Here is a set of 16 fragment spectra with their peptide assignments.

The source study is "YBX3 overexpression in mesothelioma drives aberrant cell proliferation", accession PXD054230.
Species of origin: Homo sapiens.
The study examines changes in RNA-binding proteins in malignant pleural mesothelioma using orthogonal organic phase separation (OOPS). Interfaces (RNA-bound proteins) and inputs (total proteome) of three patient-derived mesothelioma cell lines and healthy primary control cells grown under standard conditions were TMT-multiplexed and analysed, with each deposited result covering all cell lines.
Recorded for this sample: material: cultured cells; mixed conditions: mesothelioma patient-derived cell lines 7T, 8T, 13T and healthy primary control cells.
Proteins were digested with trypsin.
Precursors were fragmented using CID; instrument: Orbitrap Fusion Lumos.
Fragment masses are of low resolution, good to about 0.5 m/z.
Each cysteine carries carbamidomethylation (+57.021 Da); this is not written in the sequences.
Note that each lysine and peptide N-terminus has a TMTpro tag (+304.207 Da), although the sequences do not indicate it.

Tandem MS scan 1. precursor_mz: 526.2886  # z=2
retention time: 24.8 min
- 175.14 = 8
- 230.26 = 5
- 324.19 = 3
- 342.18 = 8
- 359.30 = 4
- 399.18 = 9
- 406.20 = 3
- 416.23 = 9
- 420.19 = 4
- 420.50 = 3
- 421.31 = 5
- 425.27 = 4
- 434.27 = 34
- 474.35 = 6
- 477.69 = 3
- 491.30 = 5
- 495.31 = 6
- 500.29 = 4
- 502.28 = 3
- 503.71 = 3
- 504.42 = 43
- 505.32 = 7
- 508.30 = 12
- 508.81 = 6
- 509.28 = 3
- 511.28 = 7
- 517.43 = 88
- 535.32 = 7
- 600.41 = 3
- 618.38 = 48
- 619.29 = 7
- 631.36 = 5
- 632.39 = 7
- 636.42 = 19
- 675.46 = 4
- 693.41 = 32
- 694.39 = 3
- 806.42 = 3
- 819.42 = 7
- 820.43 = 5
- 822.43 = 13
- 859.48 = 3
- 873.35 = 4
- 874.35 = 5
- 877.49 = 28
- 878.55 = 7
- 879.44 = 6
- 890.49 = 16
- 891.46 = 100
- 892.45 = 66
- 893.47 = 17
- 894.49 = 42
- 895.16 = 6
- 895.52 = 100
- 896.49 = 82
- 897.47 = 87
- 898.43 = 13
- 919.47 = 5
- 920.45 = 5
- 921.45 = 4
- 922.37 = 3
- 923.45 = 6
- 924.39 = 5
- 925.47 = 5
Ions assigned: 175.14 is y1 | 359.30 is y3 | 416.23 is y4 | 618.38 is y6 | 434.27 is b1 | 535.32 is b2 | 636.42 is b3 | 693.41 is b4 | 877.49 is b6 | 342.18 is y3-NH3 | 399.18 is y4-NH3 | 500.29 is y5-NH3 | 600.41 is y6-H2O | 675.46 is b4-H2O | 859.48 is b6-H2O | 406.20 is a1 | 619.29 is y6 13C | 694.39 is b4 13C | 878.55 is b6 13C
Candidate: ETTGPSR (almost certain, 99%)

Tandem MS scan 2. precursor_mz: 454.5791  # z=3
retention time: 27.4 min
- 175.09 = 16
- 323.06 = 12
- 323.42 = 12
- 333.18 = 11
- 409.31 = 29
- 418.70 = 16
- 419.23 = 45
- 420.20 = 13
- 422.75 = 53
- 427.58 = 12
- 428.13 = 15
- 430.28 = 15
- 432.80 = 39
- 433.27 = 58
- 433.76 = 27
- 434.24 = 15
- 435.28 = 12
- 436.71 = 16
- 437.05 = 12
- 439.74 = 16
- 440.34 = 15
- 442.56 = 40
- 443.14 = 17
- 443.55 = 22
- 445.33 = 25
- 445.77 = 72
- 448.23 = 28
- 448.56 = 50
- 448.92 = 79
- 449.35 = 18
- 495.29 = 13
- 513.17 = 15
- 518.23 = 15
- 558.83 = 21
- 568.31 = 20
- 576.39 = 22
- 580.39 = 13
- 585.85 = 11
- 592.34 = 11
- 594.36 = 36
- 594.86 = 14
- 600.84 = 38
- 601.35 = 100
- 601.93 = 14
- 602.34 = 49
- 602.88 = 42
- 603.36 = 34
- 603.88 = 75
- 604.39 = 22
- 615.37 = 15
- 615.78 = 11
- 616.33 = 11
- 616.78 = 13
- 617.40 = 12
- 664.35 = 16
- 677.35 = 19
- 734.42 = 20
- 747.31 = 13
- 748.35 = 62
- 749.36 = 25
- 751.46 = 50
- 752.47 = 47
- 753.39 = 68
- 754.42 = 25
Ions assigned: 175.09 is y1 | 333.18 is y3 | 558.83 is b7^2 | 594.36 is b8^2 | 433.27 is a1 | 422.75 is y7^2 or b4^2 | 518.23 is y5 or b2 | 664.35 is b3-NH3 or y6-NH3 | 448.92 is parent-H2O^3
Candidate: RGYYGQSAR (highly likely, 95%)

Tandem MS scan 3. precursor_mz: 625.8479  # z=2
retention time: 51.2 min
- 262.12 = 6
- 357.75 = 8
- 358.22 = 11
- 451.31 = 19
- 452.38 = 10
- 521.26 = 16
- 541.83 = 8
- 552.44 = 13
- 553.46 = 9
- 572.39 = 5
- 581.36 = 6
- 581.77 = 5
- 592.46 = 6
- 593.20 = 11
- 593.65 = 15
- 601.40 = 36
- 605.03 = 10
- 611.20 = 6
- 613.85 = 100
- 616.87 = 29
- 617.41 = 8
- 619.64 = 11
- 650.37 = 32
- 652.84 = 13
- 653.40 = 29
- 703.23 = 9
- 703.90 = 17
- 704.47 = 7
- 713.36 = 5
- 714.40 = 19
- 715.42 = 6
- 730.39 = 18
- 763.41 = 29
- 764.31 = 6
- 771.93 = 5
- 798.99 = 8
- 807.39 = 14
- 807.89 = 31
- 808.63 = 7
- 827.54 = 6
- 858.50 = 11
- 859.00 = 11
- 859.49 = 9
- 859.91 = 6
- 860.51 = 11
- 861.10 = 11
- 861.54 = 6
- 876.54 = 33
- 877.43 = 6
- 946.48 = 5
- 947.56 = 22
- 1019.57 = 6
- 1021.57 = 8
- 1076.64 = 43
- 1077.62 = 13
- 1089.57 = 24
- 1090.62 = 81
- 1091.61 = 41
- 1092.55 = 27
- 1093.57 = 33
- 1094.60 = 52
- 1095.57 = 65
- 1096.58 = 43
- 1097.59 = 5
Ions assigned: 601.40 is y5 | 730.39 is y6 | 859.49 is y7 | 521.26 is b2 | 650.37 is b3 | 763.41 is b4 | 876.54 is b5 | 947.56 is b6 | 1076.64 is b7 | 358.22 is y3-NH3 | 713.36 is y6-NH3 | 858.50 is b5-H2O | 616.87 is parent-H2O^2 | 764.31 is b4 13C | 877.43 is b5 13C | 1077.62 is b7 13C
Candidate: SEELLAER (almost certain, 98%)

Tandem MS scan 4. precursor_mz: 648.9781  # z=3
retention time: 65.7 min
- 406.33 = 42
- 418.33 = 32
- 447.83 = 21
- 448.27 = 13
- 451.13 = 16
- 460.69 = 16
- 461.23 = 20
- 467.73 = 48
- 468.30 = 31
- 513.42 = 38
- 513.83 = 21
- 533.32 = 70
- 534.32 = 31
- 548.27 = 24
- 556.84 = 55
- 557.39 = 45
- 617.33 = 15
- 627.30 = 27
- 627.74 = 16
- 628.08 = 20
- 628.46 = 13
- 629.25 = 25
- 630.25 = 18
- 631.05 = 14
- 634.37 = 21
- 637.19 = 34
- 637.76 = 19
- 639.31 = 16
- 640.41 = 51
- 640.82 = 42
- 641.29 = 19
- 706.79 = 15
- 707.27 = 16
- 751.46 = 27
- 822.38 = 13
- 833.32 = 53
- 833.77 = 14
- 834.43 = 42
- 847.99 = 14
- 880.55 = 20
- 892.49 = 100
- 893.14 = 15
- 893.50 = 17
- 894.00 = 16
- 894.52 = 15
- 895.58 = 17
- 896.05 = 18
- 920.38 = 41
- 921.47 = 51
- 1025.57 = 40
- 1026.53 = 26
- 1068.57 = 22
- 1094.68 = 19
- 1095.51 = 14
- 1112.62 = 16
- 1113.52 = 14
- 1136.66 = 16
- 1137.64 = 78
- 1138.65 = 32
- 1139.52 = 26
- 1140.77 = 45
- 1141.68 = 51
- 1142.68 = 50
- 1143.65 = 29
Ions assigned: 533.32 is y5 | 833.32 is y7 | 920.38 is y8 | 460.69 is y8^2 | 640.82 is y11^2 | 418.33 is b1 | 1025.57 is b6 | 1112.62 is b7 | 556.84 is b7^2 | 706.79 is b9^2 | 534.32 is y5 13C | 1026.53 is b6 13C | 1113.52 is b7 13C
Candidate: LSCSCISWNPSSSR (highly likely, 90%)

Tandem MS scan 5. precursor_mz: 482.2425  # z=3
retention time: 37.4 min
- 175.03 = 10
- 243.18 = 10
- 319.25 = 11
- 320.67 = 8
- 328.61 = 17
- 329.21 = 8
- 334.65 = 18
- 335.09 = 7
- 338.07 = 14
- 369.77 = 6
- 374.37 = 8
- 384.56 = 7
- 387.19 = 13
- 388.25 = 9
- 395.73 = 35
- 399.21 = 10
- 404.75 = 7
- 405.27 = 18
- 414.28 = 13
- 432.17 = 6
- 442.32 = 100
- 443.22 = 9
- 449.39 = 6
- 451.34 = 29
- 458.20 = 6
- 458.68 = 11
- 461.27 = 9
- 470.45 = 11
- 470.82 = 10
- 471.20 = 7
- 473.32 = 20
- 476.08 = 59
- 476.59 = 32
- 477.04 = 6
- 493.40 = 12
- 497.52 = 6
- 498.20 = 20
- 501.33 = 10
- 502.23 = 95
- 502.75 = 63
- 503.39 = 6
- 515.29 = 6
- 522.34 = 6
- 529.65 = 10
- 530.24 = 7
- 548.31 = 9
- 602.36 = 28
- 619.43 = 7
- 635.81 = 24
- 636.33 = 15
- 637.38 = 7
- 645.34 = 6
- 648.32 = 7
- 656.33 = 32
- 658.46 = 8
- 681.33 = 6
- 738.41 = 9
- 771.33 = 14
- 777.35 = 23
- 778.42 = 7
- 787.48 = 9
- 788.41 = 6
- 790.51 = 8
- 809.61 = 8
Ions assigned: 175.03 is y1 | 387.19 is y3 | 501.33 is y4 | 648.32 is y5 | 777.35 is y6 | 502.23 is y8^2 | 442.32 is b1 | 334.65 is b3^2 | 399.21 is b4^2 | 529.65 is b6^2 | 635.81 is b8^2 | 414.28 is a1 | 476.59 is parent-H2O^3 | 443.22 is b1 13C | 778.42 is y6 13C
Candidate: HPEEFNPDR (almost certain, 98%)

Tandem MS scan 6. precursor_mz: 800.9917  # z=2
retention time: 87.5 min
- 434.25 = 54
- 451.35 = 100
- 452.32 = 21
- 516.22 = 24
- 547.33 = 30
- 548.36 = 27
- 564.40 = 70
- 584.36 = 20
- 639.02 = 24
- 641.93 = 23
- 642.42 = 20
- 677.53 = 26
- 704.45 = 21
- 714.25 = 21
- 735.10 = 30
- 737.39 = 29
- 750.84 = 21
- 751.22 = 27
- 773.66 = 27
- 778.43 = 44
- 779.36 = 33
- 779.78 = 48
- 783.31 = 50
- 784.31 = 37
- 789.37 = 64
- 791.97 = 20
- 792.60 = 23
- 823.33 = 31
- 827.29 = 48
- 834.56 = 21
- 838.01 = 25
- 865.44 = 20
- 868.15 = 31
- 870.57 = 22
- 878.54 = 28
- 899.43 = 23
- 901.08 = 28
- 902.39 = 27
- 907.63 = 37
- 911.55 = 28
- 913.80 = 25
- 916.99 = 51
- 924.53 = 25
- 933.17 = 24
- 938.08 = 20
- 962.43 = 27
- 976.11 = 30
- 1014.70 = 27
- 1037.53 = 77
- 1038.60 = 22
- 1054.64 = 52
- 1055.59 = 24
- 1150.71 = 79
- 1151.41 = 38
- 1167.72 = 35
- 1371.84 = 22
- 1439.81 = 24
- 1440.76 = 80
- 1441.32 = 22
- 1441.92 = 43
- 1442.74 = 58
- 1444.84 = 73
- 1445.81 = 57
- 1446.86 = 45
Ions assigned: 451.35 is y1 | 564.40 is y2 | 677.53 is y3 | 778.43 is y4 | 907.63 is y5 | 1054.64 is y6 | 1167.72 is y7 | 584.36 is y7^2 | 434.25 is b1 | 547.33 is b2 | 823.33 is b4 | 924.53 is b5 | 1037.53 is b6 | 1150.71 is b7 | 791.97 is parent-H2O^2 | 452.32 is y1 13C | 1038.60 is b6 13C | 1055.59 is y6 13C
Candidate: EIFETLIK (almost certain, 99%)

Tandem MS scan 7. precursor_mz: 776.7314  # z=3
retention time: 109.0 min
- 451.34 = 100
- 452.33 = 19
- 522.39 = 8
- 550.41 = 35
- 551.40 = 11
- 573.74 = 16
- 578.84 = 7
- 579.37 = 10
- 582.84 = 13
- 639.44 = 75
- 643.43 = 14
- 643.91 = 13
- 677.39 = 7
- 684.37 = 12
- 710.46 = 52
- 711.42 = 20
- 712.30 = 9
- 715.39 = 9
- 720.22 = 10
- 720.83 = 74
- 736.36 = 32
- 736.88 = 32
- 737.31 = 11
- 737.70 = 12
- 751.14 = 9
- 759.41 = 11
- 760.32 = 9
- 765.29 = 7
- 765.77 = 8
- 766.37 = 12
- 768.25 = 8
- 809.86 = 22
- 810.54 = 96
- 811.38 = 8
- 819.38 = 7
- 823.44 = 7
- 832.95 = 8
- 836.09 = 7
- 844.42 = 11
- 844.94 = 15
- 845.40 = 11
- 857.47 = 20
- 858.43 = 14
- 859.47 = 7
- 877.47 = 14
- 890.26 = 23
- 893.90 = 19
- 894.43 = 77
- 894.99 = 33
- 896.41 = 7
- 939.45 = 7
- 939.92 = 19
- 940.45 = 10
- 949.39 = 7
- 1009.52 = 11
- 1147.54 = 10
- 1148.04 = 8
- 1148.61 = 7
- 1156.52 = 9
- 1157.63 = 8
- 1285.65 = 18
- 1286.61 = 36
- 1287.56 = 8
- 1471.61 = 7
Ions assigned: 451.34 is y1 | 550.41 is y2 | 710.46 is y3 | 857.47 is y4 | 522.39 is y5^2 | 684.37 is b3 | 896.41 is b5 | 1009.52 is b6 | 1156.52 is b7 | 578.84 is b7^2 | 1285.65 is b8 | 643.43 is b8^2 | 1471.61 is b9 | 736.36 is b9^2 | 809.86 is b10^2 | 890.26 is b11^2 | 939.92 is b12^2 | 452.33 is y1 13C | 551.40 is y2 13C | 711.42 is y3 13C | 858.43 is y4 13C | 1157.63 is b7 13C
Candidate: SEYPDLFEWFCVK (almost certain, 99%)

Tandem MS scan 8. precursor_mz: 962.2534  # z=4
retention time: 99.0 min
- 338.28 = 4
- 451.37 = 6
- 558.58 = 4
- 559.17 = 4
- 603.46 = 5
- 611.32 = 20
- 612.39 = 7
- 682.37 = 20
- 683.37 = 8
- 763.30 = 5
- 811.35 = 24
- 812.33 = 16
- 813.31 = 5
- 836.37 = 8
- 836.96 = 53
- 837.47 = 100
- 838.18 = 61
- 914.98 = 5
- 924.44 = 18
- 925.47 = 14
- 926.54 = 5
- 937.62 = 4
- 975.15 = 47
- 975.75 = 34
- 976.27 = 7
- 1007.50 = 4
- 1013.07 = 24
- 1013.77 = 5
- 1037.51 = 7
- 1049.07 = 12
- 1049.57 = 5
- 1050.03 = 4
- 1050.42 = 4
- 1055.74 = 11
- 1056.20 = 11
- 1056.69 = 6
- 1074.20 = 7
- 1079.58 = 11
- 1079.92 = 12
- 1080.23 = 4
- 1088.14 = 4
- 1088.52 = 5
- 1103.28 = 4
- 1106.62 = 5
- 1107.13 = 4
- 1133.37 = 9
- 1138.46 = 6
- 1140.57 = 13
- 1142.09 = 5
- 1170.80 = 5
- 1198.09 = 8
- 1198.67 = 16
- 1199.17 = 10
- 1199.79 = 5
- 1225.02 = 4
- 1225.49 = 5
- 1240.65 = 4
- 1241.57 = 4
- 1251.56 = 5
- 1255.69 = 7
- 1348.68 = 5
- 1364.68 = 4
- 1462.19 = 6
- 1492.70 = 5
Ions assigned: 338.28 is y2 | 451.37 is y3 | 611.32 is y4 | 682.37 is y5 | 811.35 is y6 | 924.44 is y7 | 1037.51 is y8 | 603.46 is b3 | 763.30 is b4 | 1240.65 is b7 | 836.96 is b8^2 | 1049.07 is b13^2 | 1198.09 is b16^2 | 612.39 is y4 13C | 683.37 is y5 13C | 812.33 is y6 13C | 925.47 is y7 13C | 1241.57 is b7 13C
Candidate: GQICWYQKPGVGLDAINDANLLEACIYR (almost certain, 98%)

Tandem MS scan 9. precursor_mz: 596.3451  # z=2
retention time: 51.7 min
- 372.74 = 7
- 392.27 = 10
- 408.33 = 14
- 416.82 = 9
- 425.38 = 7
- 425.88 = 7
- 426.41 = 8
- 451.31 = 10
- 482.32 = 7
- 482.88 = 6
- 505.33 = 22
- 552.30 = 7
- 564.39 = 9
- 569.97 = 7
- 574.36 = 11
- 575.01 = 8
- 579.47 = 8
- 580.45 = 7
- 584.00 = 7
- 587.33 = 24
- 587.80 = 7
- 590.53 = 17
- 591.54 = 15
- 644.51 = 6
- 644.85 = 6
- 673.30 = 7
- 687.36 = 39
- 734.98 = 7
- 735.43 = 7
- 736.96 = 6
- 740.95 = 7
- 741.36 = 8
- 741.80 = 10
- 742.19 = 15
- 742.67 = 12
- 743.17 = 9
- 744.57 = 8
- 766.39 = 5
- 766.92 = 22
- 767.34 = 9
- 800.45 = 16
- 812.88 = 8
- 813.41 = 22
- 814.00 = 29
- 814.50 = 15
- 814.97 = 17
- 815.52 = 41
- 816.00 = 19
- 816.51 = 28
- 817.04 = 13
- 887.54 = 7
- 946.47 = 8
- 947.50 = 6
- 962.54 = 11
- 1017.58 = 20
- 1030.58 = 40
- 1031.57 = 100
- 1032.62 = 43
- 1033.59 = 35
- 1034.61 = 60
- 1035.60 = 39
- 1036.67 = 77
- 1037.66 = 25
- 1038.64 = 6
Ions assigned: 687.36 is y7 | 800.45 is y8 | 392.27 is b1 | 505.33 is b2 | 673.30 is b4 | 744.57 is b5 | 815.52 is b6 | 946.47 is b7 | 1017.58 is b8 | 574.36 is a3 | 587.33 is parent-H2O^2 | 947.50 is b7 13C
Candidate: SLPAAAMAR (almost certain, 99%)

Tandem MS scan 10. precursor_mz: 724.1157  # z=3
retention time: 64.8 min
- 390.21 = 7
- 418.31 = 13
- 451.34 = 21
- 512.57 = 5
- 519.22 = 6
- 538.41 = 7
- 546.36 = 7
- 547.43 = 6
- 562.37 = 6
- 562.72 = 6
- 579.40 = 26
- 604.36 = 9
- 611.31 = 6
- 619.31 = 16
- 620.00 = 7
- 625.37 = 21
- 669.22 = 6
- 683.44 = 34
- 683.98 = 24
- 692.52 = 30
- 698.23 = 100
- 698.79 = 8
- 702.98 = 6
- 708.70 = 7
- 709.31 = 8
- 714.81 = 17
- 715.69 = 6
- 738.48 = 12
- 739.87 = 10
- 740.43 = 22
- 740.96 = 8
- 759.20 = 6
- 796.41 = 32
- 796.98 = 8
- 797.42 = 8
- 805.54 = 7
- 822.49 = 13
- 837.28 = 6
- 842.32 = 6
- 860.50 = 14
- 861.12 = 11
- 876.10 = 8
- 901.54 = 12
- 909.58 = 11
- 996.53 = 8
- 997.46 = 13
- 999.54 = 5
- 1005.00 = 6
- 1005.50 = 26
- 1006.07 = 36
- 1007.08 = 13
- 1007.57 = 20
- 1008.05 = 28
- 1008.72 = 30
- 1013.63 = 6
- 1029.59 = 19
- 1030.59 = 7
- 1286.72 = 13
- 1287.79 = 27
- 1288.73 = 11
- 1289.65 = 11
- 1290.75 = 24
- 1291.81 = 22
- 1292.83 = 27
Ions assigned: 451.34 is y1 | 579.40 is y2 | 692.52 is y3 | 805.54 is y4 | 876.10 is y10^2 | 562.72 is b5^2 | 619.31 is b6^2 | 683.44 is b7^2 | 740.43 is b8^2 | 796.41 is b9^2 | 860.50 is b10^2 | 562.37 is y2-NH3
Candidate: DKNASLQLLQK (almost certain, 99%)

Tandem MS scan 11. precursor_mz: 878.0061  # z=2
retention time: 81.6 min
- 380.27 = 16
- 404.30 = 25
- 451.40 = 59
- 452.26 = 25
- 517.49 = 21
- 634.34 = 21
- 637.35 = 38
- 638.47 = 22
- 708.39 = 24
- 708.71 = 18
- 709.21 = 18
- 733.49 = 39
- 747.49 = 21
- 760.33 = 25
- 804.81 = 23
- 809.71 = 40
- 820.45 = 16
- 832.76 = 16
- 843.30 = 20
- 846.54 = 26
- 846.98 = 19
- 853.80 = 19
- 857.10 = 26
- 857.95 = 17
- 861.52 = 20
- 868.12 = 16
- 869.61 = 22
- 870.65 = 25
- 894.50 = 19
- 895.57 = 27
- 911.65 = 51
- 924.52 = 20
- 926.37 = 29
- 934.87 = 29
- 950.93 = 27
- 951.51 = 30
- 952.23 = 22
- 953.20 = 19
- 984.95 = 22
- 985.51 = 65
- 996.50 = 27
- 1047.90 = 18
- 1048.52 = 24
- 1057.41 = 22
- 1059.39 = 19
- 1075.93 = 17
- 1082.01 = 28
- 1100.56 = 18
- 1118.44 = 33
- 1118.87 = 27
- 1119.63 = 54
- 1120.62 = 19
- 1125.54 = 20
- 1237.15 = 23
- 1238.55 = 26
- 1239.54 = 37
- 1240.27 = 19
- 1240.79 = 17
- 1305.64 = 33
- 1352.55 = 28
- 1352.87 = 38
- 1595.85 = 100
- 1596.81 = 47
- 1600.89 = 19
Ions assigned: 451.40 is y1 | 637.35 is y2 | 708.39 is y3 | 894.50 is y4 | 1238.55 is y7 | 404.30 is b1 | 517.49 is b2 | 760.33 is b4 | 861.52 is b5 | 1118.44 is b7 | 1100.56 is b7-H2O | 452.26 is y1 13C
Candidate: VINETWAWK (almost certain, 99%)

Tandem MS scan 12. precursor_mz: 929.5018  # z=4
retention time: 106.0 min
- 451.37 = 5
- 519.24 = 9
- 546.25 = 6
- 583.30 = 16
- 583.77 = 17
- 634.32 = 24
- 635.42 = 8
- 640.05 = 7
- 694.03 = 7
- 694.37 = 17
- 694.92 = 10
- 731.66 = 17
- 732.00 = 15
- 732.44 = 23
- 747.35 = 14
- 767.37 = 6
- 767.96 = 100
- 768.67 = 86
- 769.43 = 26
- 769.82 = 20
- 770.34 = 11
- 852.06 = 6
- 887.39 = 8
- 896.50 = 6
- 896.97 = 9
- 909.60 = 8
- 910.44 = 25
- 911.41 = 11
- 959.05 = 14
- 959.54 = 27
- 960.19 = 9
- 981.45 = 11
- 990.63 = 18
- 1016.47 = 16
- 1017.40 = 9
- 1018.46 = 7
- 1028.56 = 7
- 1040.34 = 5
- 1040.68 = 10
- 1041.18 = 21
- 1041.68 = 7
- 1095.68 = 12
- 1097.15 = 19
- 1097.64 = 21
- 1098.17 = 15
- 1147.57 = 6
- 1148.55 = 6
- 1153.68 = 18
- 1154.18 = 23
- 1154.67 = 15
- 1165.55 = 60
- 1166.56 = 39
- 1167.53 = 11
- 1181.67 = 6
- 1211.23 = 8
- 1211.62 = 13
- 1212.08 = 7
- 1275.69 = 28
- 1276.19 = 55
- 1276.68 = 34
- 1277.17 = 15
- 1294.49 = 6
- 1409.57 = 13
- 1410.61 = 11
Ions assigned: 519.24 is y4 | 634.32 is y5 | 747.35 is y6 | 910.44 is y7 | 981.45 is y8 | 1165.55 is y10 | 583.30 is y10^2 | 1294.49 is y11 | 1409.57 is y12 | 767.96 is b9^2 | 852.06 is b11^2 | 909.60 is b12^2 | 959.05 is b13^2 | 1040.68 is b14^2 | 1097.64 is b15^2 | 1154.18 is b16^2 | 1211.62 is b17^2 | 1276.19 is b18^2 | 1147.57 is y10-H2O | 1276.68 is y11-H2O | 635.42 is y5 13C | 911.41 is y7 13C | 1166.56 is y10 13C | 1410.61 is y12 13C
Candidate: VALALCLGKPADVYLIDEPSAYLDSEQR (almost certain, 99%)

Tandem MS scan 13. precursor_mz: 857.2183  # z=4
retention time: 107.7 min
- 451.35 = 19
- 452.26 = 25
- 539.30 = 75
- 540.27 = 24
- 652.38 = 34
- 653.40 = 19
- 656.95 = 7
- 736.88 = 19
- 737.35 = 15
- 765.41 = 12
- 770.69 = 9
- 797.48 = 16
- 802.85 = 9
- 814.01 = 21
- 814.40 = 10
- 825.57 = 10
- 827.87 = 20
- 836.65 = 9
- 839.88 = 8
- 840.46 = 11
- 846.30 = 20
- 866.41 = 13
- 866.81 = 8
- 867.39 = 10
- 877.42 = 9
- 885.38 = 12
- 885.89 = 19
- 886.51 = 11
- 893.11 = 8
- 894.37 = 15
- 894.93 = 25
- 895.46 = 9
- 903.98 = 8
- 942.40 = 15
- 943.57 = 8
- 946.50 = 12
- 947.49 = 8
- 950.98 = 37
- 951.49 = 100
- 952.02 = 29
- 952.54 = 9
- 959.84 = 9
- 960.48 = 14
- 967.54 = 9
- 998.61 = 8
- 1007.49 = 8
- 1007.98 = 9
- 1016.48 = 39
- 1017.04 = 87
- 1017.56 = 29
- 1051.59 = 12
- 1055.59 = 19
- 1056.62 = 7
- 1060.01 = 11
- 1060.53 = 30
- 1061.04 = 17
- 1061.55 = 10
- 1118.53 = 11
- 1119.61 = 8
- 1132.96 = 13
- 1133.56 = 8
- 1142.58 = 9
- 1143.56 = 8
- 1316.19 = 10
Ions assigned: 946.50 is y8 | 1118.53 is y10 | 797.48 is b5 | 894.37 is b6 | 814.40 is b13^2 | 877.42 is b6-NH3 or y24^3 | 947.49 is y8 13C | 1119.61 is y10 13C
Candidate: AVHANPPTLLLPVAHMLEVGDPDDLAFLR (highly likely, 90%)

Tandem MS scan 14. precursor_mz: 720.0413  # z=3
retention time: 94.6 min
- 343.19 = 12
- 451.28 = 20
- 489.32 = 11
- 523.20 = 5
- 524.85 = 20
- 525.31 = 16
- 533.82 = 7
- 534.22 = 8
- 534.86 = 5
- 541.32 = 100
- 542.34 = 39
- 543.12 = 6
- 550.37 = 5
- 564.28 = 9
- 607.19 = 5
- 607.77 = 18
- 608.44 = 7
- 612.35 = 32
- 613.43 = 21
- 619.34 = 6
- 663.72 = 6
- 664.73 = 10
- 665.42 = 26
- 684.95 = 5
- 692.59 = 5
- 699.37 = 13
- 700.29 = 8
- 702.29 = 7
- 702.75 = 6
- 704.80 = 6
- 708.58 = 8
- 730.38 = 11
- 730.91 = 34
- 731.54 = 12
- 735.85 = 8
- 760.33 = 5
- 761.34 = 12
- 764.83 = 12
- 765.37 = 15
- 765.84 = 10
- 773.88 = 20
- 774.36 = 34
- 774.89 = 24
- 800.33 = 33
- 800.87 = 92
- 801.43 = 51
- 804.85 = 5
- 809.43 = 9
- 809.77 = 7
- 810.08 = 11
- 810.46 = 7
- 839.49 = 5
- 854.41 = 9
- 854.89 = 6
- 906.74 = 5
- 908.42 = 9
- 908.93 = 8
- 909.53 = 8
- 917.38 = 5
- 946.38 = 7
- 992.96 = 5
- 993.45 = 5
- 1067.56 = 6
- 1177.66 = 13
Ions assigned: 343.19 is y3 | 541.32 is y5 | 612.35 is y6 | 699.37 is y7 | 761.34 is b4 | 607.77 is b8^2 | 664.73 is b9^2 | 730.38 is b10^2 | 774.36 is b11^2 | 809.43 is b12^2 | 523.20 is y5-H2O | 764.83 is b11-H2O^2 | 800.33 is b12-H2O^2 | 908.42 is b14^2 or b5 | 542.34 is y5 13C | 700.29 is y7 13C
Candidate: LTLEFSAFDMSAPTPAR (highly likely, 90%)

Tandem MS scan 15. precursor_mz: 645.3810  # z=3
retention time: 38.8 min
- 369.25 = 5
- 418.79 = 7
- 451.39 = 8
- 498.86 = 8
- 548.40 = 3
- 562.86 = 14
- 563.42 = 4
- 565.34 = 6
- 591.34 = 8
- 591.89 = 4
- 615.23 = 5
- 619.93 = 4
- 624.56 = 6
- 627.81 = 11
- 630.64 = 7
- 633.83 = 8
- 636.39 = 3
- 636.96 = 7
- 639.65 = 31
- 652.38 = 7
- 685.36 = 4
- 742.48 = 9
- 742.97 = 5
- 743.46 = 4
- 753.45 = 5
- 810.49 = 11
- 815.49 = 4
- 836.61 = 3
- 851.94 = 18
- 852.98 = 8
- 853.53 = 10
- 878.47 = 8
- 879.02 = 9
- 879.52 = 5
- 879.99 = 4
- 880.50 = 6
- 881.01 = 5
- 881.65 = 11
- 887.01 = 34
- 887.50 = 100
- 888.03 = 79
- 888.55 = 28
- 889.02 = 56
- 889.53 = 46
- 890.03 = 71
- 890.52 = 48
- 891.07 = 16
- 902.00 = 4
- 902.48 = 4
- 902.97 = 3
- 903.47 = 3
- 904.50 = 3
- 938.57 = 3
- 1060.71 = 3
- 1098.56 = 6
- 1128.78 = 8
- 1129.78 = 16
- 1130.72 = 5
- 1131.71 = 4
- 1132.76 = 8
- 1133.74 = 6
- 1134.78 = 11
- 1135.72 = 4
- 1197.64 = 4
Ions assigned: 451.39 is y1 | 565.34 is y2 | 652.38 is y3 | 753.45 is y4 | 810.49 is y5 | 938.57 is y6 | 1098.56 is y7 | 1197.64 is y8 | 836.61 is b2 | 562.86 is b4^2 | 685.36 is b7^2 | 742.48 is b8^2 | 639.65 is parent-H2O^3
Candidate: KVCQGTSNK (highly likely, 90%)

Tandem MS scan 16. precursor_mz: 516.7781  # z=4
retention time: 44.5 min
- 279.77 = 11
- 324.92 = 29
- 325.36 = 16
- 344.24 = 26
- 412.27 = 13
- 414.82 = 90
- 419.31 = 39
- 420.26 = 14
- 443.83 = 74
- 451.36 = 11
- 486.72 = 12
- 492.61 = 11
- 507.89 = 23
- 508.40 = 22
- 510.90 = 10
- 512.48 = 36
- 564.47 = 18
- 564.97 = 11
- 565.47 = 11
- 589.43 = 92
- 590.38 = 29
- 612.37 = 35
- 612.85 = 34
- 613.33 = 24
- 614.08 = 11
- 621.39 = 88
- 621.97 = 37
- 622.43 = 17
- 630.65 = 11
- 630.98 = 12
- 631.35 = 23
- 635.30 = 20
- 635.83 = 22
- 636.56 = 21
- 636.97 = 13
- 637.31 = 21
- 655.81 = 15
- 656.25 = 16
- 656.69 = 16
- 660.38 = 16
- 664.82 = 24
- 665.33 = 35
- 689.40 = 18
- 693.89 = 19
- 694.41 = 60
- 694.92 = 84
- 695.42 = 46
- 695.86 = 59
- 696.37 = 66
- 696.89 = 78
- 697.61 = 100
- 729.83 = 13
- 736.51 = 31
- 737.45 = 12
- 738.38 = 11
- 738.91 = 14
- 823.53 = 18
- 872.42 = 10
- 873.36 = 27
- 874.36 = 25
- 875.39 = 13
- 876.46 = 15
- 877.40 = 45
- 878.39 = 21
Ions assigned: 621.39 is y10^2 | 414.82 is y10^3 | 665.33 is y11^2 | 443.83 is y11^3 | 419.31 is b1 | 589.43 is b3 | 736.51 is b4 | 689.40 is b10^2 | 823.53 is b5 or y14^2 | 512.48 is parent-H2O^4 | 420.26 is b1 13C | 590.38 is b3 13C | 737.45 is b4 13C
Candidate: NLGFSPGDREENIRR (almost certain, 99%)